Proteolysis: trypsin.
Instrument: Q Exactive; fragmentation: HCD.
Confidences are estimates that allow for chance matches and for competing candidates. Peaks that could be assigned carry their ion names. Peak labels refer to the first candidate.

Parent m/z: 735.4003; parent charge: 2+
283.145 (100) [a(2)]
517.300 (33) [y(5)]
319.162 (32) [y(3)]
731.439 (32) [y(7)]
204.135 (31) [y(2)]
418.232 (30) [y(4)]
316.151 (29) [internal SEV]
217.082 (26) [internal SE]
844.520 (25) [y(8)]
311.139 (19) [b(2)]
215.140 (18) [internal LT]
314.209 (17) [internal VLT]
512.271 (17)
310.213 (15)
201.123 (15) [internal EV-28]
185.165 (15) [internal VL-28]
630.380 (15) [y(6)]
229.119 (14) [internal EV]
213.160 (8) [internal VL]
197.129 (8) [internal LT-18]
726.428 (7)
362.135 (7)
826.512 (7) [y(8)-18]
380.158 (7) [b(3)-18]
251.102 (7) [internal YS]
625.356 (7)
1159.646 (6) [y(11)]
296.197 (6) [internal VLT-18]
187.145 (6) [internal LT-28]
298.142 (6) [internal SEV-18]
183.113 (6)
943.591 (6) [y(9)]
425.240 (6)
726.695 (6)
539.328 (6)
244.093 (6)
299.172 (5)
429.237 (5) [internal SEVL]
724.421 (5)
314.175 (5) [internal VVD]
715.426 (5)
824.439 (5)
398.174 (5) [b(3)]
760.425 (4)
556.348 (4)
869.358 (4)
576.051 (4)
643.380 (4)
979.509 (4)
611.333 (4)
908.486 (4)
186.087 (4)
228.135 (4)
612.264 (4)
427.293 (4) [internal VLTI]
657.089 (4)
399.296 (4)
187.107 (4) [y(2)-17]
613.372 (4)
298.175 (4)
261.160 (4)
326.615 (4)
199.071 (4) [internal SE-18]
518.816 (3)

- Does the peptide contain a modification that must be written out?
  No, none.

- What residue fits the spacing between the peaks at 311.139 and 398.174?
  Gap: 87.035 | Match: serine (S) | Residue mass: 87.032

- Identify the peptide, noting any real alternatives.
  1. FYSEVLTIVVDGK (confidence 99%)